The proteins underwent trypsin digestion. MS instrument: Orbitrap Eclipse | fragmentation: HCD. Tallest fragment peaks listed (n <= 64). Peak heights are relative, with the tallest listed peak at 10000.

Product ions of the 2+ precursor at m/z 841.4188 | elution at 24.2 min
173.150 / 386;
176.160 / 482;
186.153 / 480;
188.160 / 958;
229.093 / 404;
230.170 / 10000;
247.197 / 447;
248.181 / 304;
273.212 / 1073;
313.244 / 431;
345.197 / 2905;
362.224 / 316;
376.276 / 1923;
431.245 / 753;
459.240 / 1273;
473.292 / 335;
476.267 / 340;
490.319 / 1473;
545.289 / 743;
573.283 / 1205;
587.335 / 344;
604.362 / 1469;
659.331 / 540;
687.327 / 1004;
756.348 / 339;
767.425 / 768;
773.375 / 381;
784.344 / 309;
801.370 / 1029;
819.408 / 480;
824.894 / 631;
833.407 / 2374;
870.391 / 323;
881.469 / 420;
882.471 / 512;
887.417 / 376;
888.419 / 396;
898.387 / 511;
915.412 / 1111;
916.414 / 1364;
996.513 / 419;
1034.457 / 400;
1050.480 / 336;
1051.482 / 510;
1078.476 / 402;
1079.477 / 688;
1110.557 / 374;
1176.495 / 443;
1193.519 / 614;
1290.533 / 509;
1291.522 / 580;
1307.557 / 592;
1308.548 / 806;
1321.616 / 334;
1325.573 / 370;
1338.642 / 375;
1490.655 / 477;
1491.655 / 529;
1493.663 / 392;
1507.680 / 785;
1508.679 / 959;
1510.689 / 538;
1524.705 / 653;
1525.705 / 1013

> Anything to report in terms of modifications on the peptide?
Yes, report a TMT 6/10/11-plex tag on the N-terminus and a TMT 6/10/11-plex tag on K10.

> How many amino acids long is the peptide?
A total of 10 residues.

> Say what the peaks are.
376.276,y1 +K(+229.16)
490.319,y2 +N
604.362,y3 +N
767.425,y4 +Y
881.469,y5 +N
345.197,b1 +(+229.16)-D
459.240,b2 +N
573.283,b3 +N
687.327,b4 +N
801.370,b5 +N
915.412,b6 +N
1078.476,b7 +Y
473.292,y2-17
587.335,y3-17
784.344,b5-17
898.387,b6-17
431.245,a2
545.289,a3
659.331,a4
773.375,a5
887.417,a6
1050.480,a7
230.170,tag ion
888.419,a6 M+1

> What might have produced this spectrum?
(+229.16)-DNNNNNYNNK(+229.16)
Assignment confidence: high, 99%

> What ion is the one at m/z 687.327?
The identity of the m/z 687.327 peak is b4: the first 4 residues (DNNN), charge 1+.

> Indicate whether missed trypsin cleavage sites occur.
There are none.

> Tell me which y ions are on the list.
y1, y2, y3, y4 and y5.